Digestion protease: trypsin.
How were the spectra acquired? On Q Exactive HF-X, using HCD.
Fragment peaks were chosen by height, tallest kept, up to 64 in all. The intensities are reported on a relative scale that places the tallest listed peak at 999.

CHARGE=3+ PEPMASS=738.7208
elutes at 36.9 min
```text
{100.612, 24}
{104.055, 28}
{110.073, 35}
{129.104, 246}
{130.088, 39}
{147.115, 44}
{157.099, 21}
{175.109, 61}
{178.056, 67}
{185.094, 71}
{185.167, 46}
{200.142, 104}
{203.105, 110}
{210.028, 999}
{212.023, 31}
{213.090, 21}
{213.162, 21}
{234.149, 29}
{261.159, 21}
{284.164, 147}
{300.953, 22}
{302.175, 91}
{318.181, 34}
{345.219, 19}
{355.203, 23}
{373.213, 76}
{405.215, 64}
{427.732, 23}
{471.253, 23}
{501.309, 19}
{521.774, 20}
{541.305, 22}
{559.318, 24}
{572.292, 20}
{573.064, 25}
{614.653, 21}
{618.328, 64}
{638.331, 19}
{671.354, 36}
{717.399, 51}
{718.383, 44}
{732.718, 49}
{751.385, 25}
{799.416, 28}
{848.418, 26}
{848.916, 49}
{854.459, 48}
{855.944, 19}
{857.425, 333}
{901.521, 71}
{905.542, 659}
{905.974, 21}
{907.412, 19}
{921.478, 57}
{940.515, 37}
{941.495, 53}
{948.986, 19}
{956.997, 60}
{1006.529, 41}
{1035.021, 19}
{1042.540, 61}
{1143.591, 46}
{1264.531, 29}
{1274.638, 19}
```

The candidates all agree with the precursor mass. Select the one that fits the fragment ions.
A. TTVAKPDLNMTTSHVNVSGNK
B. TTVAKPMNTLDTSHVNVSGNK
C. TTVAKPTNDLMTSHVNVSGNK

A (TTVAKPDLNMTTSHVNVSGNK). Series b and y, matched ions: 25 for A, 21 for B and 21 for C.

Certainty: 99%
Ion assignments:
147.12,y1 +K
261.16,y2 +N
318.18,y3 +G
405.22,y4 +S
618.33,y6 +NV
717.40,y7 +V
854.46,y8 +H
427.73,y8(2+)
941.50,y9 +S
471.25,y9(2+)
1042.54,y10 +T
521.77,y10(2+)
1143.59,y11 +T
1274.64,y12 +M
751.39,y14(2+) +LN
857.43,y16(2+) +PD
921.48,y17(2+) +K
957.00,y18(2+) +A
638.33,y18(3+)
1006.53,y19(2+) +V
671.35,y19(3+)
203.11,b2 +TT
302.18,b3 +V
373.21,b4 +A
501.31,b5 +K
940.52,b9
855.94,b16(2+)
948.99,b18(2+) +VS
129.10,y1-H2O
130.09,y1-NH3
848.42,y16-H2O(2+)
848.92,y16-NH3(2+)
185.09,b2-H2O
284.16,b3-H2O
355.20,b4-H2O
175.11,a2
345.22,a4
732.72,p-H2O(3+)
200.14,internal-AK
213.09,internal-PD
104.06,M immonium
110.07,H immonium